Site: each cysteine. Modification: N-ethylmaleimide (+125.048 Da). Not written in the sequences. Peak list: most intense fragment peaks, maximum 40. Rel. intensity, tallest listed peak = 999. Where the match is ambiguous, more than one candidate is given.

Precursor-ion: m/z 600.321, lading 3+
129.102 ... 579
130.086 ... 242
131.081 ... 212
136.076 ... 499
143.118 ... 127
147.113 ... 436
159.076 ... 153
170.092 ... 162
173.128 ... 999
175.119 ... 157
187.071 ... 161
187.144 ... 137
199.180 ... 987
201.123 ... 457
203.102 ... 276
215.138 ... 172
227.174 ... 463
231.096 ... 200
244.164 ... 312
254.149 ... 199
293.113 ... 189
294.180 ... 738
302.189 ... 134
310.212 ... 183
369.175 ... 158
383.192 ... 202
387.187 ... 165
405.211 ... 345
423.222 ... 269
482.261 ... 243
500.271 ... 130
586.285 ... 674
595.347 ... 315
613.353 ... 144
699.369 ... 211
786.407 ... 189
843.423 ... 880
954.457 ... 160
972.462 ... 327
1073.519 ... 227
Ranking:
1) ILTVEGLTEGSLYEFK	0.99
Mods: none
Matched intensity: 84%
From protein: Myomesin 2 (Myom2, A0A8I6AC90)
Position in protein: 828-843
Measured neutral mass: 1797.941 Da
Order taken from the database: T3-G6
Explained peaks: {"129.102": "y1-H2O", "130.086": "y1-NH3", "136.076": "Y immonium", "147.113": "y1", "159.076": "EG-CO internal", "173.128": "TV-CO internal", "187.071": "EG internal", "187.144": "LT-CO internal", "199.180": "a2", "201.123": "TV internal", "203.102": "TE-CO internal", "215.138": "LT internal", "227.174": "b2", "231.096": "TE internal", "293.113": "YE internal", "294.180": "y2", "310.212": "b3-H2O", "387.187": "TVEG internal", "405.211": "y3-H2O", "423.222": "y3", "586.285": "y4", "595.347": "b6-H2O", "613.353": "b6", "699.369": "y5", "786.407": "y6", "843.423": "y7", "954.457": "y8-H2O", "972.462": "y8", "1073.519": "y9"}

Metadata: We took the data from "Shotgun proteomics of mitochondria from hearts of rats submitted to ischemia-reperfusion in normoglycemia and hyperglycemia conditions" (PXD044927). Sample organism: Rattus norvegicus. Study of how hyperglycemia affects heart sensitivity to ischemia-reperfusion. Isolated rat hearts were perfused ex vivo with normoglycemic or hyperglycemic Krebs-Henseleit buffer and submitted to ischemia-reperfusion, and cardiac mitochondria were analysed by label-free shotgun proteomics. Recorded for this sample: material: cardiac mitochondria; treatment: ex vivo ischemia-reperfusion; medium: hyperglycemic Krebs-Henseleit buffer. Proteolysis: trypsin. MS/MS acquired on Q Exactive HF.